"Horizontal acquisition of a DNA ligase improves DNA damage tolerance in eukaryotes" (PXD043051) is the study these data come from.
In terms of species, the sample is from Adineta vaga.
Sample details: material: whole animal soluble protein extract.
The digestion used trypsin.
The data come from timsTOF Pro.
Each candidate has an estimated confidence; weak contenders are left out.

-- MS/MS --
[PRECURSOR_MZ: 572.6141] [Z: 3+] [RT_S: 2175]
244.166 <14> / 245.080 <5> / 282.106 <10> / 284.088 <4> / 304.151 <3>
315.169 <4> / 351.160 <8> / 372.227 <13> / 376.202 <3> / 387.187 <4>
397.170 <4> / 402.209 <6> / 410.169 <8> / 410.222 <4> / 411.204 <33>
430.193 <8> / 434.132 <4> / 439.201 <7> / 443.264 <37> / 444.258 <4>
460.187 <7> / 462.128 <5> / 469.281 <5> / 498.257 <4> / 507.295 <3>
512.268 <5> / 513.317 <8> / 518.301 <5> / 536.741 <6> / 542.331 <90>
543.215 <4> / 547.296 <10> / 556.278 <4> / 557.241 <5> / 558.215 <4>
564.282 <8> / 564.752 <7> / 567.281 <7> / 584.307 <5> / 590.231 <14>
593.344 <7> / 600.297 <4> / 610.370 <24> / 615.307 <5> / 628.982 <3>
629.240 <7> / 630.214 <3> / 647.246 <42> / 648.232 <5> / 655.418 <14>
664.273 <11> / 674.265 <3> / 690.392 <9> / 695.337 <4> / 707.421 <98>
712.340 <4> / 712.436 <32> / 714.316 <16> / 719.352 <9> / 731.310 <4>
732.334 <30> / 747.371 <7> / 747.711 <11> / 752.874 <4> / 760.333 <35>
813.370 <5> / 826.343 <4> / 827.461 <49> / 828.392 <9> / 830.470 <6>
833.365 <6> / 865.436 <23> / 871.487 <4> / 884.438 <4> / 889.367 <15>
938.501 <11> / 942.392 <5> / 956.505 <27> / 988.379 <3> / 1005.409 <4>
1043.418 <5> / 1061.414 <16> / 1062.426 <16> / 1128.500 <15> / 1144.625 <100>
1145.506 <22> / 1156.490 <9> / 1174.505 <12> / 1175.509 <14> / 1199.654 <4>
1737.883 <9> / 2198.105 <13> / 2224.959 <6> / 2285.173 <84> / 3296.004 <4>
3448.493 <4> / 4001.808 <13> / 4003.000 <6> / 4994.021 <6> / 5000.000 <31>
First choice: GKDEC[Carbamidomethyl]GIEDGIVAGAPK [99%]
Modifications: carbamidomethylation on C5
Formula: C71H118N20O27S
Monoisotopic mass: 1714.8196 Da
Precursor error: +0.5 ppm
Matched intensity: 39%
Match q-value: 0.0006
Residues the ladder does not order: G1-E4, G14-A15, P16-K17
Assignments:
y2: 244.166
y4: 372.227
y5: 443.264
y6: 542.331
y7: 655.418
y8: 712.436
y9: 827.461
y10: 956.505
b4: 430.193
b5: 590.231
b6: 647.246
b7: 760.333
b8: 889.367
b10: 1061.414
b11: 1174.505
y10-H2O: 938.501
b6-H2O: 629.240
b6-NH3: 630.214
b10-H2O: 1043.418
b11-H2O: 1156.490
a7: 732.334
internal EC[Carbamidomethyl]GI: 460.187
internal DEC[Carbamidomethyl]G: 462.128
b10 iso1: 1062.426
b11 iso1: 1175.509